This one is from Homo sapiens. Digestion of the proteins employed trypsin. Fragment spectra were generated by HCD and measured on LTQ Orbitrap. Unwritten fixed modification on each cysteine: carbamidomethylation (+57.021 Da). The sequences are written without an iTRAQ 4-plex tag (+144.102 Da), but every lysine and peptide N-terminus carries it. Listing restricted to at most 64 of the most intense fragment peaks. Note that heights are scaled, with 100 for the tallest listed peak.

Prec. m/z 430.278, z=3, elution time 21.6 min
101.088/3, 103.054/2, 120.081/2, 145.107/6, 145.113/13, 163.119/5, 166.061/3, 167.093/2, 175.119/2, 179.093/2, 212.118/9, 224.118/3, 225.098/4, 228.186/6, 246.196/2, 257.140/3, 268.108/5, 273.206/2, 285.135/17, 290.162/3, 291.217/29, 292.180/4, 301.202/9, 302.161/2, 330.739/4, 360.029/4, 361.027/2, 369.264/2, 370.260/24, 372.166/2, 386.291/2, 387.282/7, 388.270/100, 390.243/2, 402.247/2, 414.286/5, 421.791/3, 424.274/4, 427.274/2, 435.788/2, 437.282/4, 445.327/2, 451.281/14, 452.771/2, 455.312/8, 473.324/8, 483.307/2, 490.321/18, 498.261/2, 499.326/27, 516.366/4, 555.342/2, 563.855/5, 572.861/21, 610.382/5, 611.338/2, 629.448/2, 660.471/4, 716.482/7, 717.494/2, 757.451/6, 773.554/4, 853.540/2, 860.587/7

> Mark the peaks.
ion	m/z
y1	291.22
y2	388.27
y3	660.47
y3^2+	330.74
y4	773.55
y4^2+	387.28
y5	860.59
y6^2+	499.33
b1	292.18
b5^2+	451.28
y1-H2O	273.21
y2-H2O	370.26
y5-H2O^2+	421.79
y6-H2O^2+	490.32
b3-H2O	498.26
parent-H2O^3+	424.27
int HS	225.10
int LK	386.29
int SLK-H2O	455.31
int SLK	473.32
int HSLK	610.38
imm F	120.08

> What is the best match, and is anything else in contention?
1. FHSLKPK	very high

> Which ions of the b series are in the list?
b1 and b5.

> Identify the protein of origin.
EH domain-containing protein 2 (EHD2, Q9NZN4), residues 371 to 377 (shared; other genes: 1).

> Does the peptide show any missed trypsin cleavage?
Zero missed sites.

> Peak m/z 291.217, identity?
m/z 291.217 corresponds to y1, i.e. the last residue (K), charge 1+.